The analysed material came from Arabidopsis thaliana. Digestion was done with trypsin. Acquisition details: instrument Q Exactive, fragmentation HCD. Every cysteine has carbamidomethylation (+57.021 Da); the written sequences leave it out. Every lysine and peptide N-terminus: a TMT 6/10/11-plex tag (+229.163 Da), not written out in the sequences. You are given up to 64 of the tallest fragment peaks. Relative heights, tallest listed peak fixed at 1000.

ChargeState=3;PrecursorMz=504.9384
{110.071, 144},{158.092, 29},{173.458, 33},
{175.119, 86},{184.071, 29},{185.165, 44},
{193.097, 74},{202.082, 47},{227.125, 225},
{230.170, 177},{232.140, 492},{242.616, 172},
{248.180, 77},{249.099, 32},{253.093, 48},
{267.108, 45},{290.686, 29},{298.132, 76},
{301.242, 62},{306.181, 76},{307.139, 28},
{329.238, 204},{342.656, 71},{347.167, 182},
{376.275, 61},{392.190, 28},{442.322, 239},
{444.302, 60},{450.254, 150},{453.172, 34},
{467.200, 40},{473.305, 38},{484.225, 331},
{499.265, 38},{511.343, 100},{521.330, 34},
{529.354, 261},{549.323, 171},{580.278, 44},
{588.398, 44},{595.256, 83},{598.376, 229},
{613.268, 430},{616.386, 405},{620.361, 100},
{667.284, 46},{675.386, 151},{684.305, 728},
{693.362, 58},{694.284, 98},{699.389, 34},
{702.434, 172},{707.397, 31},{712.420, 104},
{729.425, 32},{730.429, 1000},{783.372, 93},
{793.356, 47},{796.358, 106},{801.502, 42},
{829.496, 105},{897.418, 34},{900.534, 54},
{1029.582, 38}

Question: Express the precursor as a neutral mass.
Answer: Take the m/z, subtract 1.00728, multiply what remains by 3, and you get 1511.793 Da.

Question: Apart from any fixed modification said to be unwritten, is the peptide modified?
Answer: No.

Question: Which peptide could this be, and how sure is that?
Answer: VLSSNVAEHDGR
Confidence in the match: 99%

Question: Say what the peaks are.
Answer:
110.071  imm. H
158.092  y1-NH3
175.119  y1
184.071  internal SN-H2O
202.082  internal SN
230.170  whole tag
232.140  y2
242.616  y4²⁺
249.099  internal EH-H2O
253.093  internal HD
267.108  internal EH
298.132  y5-H2O²⁺
301.242  a1
307.139  y5²⁺
329.238  b1
342.656  y6²⁺
347.167  y3
392.190  y7²⁺
442.322  b2
453.172  internal AEHD
467.200  y4-NH3
484.225  y4
499.265  p-NH3³⁺
511.343  b3-H2O
529.354  b3
595.256  y5-H2O
598.376  b4-H2O
613.268  y5
616.386  b4
667.284  y6-NH3
684.305  y6
702.434  a5
712.420  b5-H2O
730.429  b5
783.372  y7
801.502  a6
829.496  b6
897.418  y8
900.534  b7
1029.582  b8

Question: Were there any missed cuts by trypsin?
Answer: No.

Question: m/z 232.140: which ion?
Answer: m/z 232.140 is y2: the last 2 residues (GR), charge 1+.

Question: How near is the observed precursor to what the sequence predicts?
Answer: The error is +2.5 ppm relative to the theoretical m/z of 504.9371.

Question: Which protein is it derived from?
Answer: PsbP domain-containing protein 4, chloroplastic (PPD4, O49292), residues 197 to 208; the same sequence is also encoded elsewhere (other genes: 1).